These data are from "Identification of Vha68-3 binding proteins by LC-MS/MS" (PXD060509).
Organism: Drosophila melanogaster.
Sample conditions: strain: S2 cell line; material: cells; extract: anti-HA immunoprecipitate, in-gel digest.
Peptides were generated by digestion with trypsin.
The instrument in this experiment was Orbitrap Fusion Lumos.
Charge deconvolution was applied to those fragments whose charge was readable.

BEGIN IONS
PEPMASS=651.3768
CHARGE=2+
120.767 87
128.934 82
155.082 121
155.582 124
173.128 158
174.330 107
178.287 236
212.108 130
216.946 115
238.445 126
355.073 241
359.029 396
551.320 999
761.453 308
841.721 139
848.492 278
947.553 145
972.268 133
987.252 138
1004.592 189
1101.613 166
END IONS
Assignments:
- 155.08: PG internal
- 173.13: a2
- 551.32: y11++
- 761.45: y7
- 848.49: y8
- 947.55: y9
- 1004.59: y10
- 1101.61: y11
Peptide call: SLPGVSPVAYAIK, strong
Modifications: none; Chemical formula: C61H100N14O17; Calculated monoisotopic mass: 1300.7391 Da; Intensity explained: 53%; Bond coverage: 5 of 12; From protein: AT03632p (Dmel\CG6310, Q8T4C9); Position in protein: 110-122; Order not fixed by the main ion series: S1-L2, P7-K13